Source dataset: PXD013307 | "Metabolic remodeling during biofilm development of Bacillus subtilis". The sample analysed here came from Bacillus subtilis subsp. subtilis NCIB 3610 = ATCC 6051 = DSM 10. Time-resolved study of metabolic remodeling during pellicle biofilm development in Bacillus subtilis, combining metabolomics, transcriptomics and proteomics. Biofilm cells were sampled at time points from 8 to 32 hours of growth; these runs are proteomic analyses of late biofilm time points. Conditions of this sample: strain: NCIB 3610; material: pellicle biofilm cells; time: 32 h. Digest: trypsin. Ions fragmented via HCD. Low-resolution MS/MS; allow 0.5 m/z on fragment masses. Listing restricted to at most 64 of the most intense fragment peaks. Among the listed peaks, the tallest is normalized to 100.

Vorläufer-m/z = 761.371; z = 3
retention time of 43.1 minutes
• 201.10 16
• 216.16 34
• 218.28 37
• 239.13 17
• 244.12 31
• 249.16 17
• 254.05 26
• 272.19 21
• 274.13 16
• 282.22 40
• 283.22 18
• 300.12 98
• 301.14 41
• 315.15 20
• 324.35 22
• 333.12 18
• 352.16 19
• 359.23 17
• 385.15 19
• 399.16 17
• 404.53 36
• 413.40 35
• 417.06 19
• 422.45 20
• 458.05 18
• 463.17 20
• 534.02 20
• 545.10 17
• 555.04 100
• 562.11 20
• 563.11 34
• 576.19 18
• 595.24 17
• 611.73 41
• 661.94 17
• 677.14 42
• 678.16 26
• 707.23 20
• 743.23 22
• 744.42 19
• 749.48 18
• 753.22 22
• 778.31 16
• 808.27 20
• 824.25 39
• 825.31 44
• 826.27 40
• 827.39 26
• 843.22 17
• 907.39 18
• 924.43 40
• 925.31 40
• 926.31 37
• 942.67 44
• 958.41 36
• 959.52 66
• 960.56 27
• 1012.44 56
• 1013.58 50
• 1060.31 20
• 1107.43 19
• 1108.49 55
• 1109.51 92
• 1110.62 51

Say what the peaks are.
1012.44 = y9, 825.31 = b7-H2O, 677.14 = y6, 924.43 = b8-H2O, 824.25 = y7, 218.28 = y2, 216.16 = a2, 244.12 = b2, 422.45 = b7++, 315.15 = y3-H2O, 576.19 = y5, 333.12 = y3, 907.39 = y8-H2O, 595.24 = b5, 843.22 = b7, 661.94 = y12-H2O++, 201.10 = y2-NH3

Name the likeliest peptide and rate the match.
1. QDLHTFTVLSQSTFTNEDAK [firm, 99%]

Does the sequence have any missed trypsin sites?
Zero.

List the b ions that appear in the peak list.
b2, b5 and b7.

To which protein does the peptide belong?
Asparagine synthetase [glutamine-hydrolyzing] 2 (asnH, P42113), residues 291 to 310.